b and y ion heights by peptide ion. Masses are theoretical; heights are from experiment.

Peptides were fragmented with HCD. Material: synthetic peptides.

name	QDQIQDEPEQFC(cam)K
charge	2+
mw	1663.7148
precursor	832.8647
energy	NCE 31
# mass/charge	Abund	label
1293.578	24	y10
1180.494	42	y9
1052.435	53	y8
937.408	29	y7
857.364	7	b7
808.366	100	y6
711.313	13	y5
613.294	4	b5
582.270	18	y4
485.235	17	b4
454.212	32	y3
372.151	63	b3
307.143	36	y2
244.093	32	b2
147.113	12	y1

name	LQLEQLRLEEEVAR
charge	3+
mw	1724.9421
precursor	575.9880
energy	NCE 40
# mass/charge	Abund	label
845.436	22	y7
806.936	22	y13^2
742.907	100	y12^2
732.352	13	y6
686.365	31	y11^2
621.844	28	y10^2
603.310	12	y5
557.814	10	y9^2
501.272	6	y8^2
474.267	10	y4
345.224	14	y3
246.156	4	y2
242.150	23	b2
175.119	31	y1

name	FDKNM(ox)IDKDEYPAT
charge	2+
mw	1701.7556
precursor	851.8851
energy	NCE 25
# mass/charge	Abund	label
1415.615	58	b11
1312.573	4	y11
1252.551	8	b10
1198.530	2	y10
1123.509	6	b9
1051.494	3	y9
1008.482	3	b8
938.410	4	y8
880.387	5	b7
823.383	5	y7
792.356	47	b13^2
778.351	12	y13^2
765.360	5	b6
756.837	15	b12^2
720.837	16	y12^2
708.311	17	b11^2
652.276	4	b5
626.779	2	b10^2
562.258	1	b9^2
505.241	3	b4
451.219	11	y4
391.198	2	b3
288.155	100	y3
191.103	2	y2

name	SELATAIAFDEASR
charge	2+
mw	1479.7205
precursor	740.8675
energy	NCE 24
# mass/charge	Abund	label
1264.653	6	y12
1151.569	24	y11
1080.532	48	y10
979.484	43	y9
908.447	74	y8
904.477	2	b9
795.363	100	y7
757.409	11	b8
724.326	56	y6
686.372	20	b7
632.830	9	y12^2
577.258	18	y5
576.288	2	y11^2
573.288	32	b6
540.770	3	y10^2
502.251	15	b5
462.231	7	y4
401.203	28	b4
333.188	5	y3
330.166	45	b3
262.151	6	y2
217.082	31	b2
175.119	3	y1

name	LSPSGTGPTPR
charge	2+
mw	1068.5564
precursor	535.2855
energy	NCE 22
# mass/charge	Abund	label
869.448	5	y9
685.363	1	y7
527.294	2	y5
478.743	5	y10^2
435.227	100	y9^2
201.123	5	b2

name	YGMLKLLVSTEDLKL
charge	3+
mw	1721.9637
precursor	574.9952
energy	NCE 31
# mass/charge	Abund	label
1350.697	3	b12
1130.667	10	y10
1017.583	10	y9
1005.580	6	b9
918.548	25	b8
904.499	29	y8
819.480	73	b7
805.430	100	y7
780.457	35	y14^2
751.947	10	y13^2
718.398	32	y6
706.396	40	b6
686.427	6	y12^2
629.884	11	y11^2
617.350	31	y5
593.312	9	b5
488.308	22	y4
465.217	15	b4
452.753	2	y8^2
410.243	8	b7^2
403.219	4	y7^2
373.281	35	y3
359.703	10	y6^2
353.701	4	b6^2
352.133	25	b3
260.197	48	y2
221.092	35	b2
132.102	26	y1

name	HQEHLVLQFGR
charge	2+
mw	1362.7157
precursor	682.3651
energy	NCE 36
# mass/charge	Abund	label
1226.664	35	y10
1098.605	100	y9
985.521	2	b8
969.563	78	y8
857.463	6	b7
832.504	66	y7
744.379	11	b6
719.420	72	y6
645.310	14	b5
620.352	49	y5
613.836	6	y10^2
532.226	10	b4
507.267	20	y4
493.264	2	b8^2
485.285	14	y8^2
429.235	4	b7^2
395.167	30	b3
379.209	16	y3
372.693	4	b6^2
323.159	2	b5^2
266.125	64	b2
232.140	9	y2
175.119	15	y1

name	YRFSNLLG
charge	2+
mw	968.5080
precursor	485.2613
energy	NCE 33
# mass/charge	Abund	label
781.399	100	b6
668.315	83	b5
554.272	3	b4
391.203	3	b6^2
334.661	3	b5^2
320.172	3	b2
189.123	17	y2

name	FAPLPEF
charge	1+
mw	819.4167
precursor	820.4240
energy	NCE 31
# mass/charge	Abund	label
602.318	9	y5
505.266	8	y4
429.250	3	b4
392.182	100	y3
316.166	17	b3
295.129	6	y2
219.113	6	b2

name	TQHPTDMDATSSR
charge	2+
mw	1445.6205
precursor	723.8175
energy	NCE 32
# mass/charge	Abund	label
1217.521	7	y11
1080.463	100	y10
983.410	11	y9
926.367	1	b8
882.362	6	y8
767.335	12	y7
680.300	1	b6
636.295	2	y6
609.264	20	y11^2
540.735	10	y10^2
521.268	17	y5
450.231	2	y4
367.172	45	b3
230.114	6	b2
175.119	2	y1